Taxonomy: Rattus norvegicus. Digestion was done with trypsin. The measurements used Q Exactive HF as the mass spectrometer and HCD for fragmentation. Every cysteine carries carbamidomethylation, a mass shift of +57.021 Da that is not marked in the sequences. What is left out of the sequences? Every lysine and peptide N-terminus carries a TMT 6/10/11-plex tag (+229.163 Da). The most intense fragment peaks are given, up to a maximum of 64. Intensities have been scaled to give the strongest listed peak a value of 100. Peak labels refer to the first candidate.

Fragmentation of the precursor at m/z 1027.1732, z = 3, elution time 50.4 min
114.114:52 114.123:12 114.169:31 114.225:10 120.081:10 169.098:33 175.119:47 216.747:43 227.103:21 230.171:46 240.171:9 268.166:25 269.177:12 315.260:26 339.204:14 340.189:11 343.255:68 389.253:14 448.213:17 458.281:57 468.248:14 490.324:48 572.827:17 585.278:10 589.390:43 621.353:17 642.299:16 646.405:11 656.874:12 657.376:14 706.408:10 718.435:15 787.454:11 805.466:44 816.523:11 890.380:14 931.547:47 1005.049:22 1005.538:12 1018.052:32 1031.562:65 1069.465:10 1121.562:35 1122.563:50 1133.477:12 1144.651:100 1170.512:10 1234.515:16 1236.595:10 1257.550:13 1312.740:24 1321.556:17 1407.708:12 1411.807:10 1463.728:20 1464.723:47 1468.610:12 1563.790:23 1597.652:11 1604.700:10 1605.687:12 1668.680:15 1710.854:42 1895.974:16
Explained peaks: y1 +R = 175.119, y4 +SAD = 448.213, y5 +H = 585.278, y6 +G = 642.299, y8 +TM[Oxidation] = 890.380, y10 +NE = 1133.477, y11 +T = 1234.515, y12 +S = 1321.556, y13 +F = 1468.610, y14 +E = 1597.652, y15 +A = 1668.680, b1 +L = 343.255, b2 +N[Deamidated] = 458.281, b4 +FL = 718.435, b5 +S = 805.466, b7 +PE = 1031.562, b8 +L = 1144.651, b10 +PA = 1312.740, b11 +V = 1411.807, y10-CH4SO = 1069.465, y11-CH4SO = 1170.512, y12-CH4SO = 1257.550, y15-CH4SO = 1604.700, b5-H2O = 787.454, a1 = 315.260, internal PAV = 268.166, internal PAVA = 339.204, internal PEL = 340.189, internal PAVAE = 468.248, imm F = 120.081, cleaved tag = 230.171
Call: LN[Deamidated]FLSPELPAVAEFSTNETM[Oxidation]GHSADR (almost certain)
Calculated mass: 3078.4807 Da
Precursor mass error: +5.5 ppm
Protein match: Trifunctional enzyme subunit beta, mitochondrial (Hadhb, Q60587)
Protein's organism: Rattus norvegicus
Observed mass: 3078.498 Da